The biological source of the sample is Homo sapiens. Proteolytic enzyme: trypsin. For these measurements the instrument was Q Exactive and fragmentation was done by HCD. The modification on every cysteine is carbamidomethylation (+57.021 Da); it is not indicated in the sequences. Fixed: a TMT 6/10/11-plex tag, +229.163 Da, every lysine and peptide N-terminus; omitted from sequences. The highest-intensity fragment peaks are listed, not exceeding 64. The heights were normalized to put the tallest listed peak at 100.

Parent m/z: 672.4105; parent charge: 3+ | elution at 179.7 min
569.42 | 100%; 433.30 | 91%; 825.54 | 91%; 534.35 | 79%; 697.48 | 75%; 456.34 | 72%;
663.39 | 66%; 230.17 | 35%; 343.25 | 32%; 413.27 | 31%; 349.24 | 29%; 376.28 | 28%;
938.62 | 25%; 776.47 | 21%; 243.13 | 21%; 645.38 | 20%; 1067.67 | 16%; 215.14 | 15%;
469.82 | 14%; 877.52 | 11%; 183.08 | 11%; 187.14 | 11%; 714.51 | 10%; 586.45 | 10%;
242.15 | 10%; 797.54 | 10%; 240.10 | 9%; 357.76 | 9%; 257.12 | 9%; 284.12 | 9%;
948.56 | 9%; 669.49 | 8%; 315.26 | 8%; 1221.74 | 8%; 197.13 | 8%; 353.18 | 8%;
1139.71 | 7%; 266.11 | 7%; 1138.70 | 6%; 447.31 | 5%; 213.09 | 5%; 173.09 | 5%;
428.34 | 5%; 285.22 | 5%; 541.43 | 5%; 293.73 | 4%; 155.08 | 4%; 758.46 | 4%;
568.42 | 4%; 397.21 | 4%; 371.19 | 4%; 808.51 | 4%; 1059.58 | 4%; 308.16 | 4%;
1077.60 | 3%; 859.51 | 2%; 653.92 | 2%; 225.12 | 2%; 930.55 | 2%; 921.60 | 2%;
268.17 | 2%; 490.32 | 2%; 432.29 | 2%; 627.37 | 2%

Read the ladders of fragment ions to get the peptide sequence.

The neutral mass of the precursor (m/z 672.4105, 3+) is 2014.210 Da.

y ladder, read from the C-terminal end, beginning with water plus a proton (19.018):
y1 376.28: +357.26 = K(+229.16)
y2 433.30: +57.02 = G
y3 534.35: +101.05 = T
y4 663.39: +129.04 = E
y5 776.47: +113.08 = L/I
y6 877.52: +101.05 = T
y7 948.56: +71.04 = A
y8 1077.60: +129.04 = E
Mass difference, last y ion to MH+: 937.62 = a gap of unknown composition

For the b series, read from the N-terminus and start from a proton (1.007):
b1 343.25: +342.24 = L/I with the terminal +229.16
b2 456.34: +113.09 = L/I
b3 569.42: +113.08 = L/I
b4 697.48: +128.06 = Q
b5 825.54: +128.06 = Q
b6 938.62: +113.08 = L/I
b7 1067.67: +129.05 = E
b8 1138.70: +71.03 = A

Peptide matched to the spectrum: LLLQQLEATLETGK, computed mass 2014.208 Da. Note that the steps do not separate L from I.

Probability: 99%
Annotated peaks: y1 376.28 | y2 433.30 | y3 534.35 | y4 663.39 | y5 776.47 | y6 877.52 | y7 948.56 | y8 1077.60 | b1 343.25 | b2 456.34 | b3 569.42 | b4 697.48 | b5 825.54 | b6 938.62 | b7 1067.67 | b8 1138.70 | y4-H2O 645.38 | y5-H2O 758.46 | y6-H2O 859.51 | y7-H2O 930.55 | y8-H2O 1059.58 | b5-NH3 808.51 | b6-NH3 921.60 | b9-H2O 1221.74 | a1 315.26 | a2 428.34 | a3 541.43 | a4 669.49 | a5 797.54 | int. AT-H2O 155.08 | int. AT 173.09 | int. TL-CO 187.14 | int. TL-H2O 197.13 | int. TL 215.14 | int. LE-H2O 225.12 | int. LQ 242.15 | int. LE 243.13 | int. QQ 257.12 | int. QLE-H2O 353.18 | int. QLE 371.19 | intact tag 230.17 | b8 isotope 1139.71